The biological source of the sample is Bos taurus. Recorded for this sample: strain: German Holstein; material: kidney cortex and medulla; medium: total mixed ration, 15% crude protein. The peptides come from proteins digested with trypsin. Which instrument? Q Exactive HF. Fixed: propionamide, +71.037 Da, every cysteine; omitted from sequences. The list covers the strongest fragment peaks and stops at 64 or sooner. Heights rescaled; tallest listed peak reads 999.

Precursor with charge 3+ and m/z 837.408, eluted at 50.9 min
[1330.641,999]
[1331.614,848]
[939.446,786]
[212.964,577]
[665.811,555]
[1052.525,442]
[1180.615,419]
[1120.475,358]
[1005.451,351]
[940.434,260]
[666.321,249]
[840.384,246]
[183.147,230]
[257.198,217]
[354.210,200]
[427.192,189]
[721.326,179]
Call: LAHGESSTGVLQPLDGYGELCHR
Confidence: 0.90
Mods: only the fixed ones | Monoisotopic mass: 2509.2020 Da | Share of listed intensity explained: 55% | Bond coverage: 6 of 22 | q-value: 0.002 | From protein: Alanine--glyoxylate aminotransferase (AGXT, A7MBF1) | Location: 175-197 | Observed mass: 2509.202 Da | Order not shown by the fragments: L1-G9, P13-L14, G16-R23
Fragment matches:
[1330.641,999] = y11+
[1331.614,848] = ?
[939.446,786] = b10+
[212.964,577] = ?
[665.811,555] = y11++
[1052.525,442] = b11+
[1180.615,419] = ?
[1120.475,358] = y9+
[1005.451,351] = y8+
[940.434,260] = ?
[666.321,249] = ?
[840.384,246] = b9+
[183.147,230] = ?
[257.198,217] = ?
[354.210,200] = ?
[427.192,189] = ?
[721.326,179] = y12-NH3++